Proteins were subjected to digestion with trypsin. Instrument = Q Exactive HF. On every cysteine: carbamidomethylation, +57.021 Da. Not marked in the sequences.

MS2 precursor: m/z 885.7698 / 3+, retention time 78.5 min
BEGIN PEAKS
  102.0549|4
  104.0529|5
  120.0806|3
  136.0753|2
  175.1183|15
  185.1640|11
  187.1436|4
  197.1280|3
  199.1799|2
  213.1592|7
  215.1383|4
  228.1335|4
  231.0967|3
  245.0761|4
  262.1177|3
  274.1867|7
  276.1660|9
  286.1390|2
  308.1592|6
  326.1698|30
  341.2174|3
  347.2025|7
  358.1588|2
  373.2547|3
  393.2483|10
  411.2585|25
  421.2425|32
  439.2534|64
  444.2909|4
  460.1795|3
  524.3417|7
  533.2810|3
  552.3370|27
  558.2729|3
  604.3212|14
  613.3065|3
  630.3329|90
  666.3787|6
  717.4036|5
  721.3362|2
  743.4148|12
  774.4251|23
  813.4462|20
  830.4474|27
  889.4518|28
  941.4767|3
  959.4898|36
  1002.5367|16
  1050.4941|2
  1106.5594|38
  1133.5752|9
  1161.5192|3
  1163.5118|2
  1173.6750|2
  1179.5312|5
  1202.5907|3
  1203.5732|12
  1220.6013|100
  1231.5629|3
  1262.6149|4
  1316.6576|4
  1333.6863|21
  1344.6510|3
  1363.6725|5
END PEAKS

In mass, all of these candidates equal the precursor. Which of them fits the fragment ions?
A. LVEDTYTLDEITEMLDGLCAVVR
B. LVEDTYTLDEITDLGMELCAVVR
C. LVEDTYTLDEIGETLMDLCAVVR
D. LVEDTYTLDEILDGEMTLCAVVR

Choose A, LVEDTYTLDEITEMLDGLCAVVR. Per candidate, the matched b and y ions number 17 for A, 13 for B, 12 for C and 12 for D.

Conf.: very high
Identified fragments: {"E immonium": 102.0549, "M immonium": 104.0529, "Y immonium": 136.0753, "y1": 175.1183, "a2": 185.1640, "b2": 213.1592, "y2": 274.1867, "internal LDG": 286.1390, "internal LDE": 358.1588, "y3": 373.2547, "y4": 444.2909, "b5": 558.2729, "y5": 604.3212, "y6": 717.4036, "b6": 721.3362, "y7": 774.4251, "y8": 889.4518, "y9": 1002.5367, "b9": 1050.4941, "y10": 1133.5752, "b10-H2O": 1161.5192, "b10": 1179.5312, "y11": 1262.6149, "y12": 1363.6725}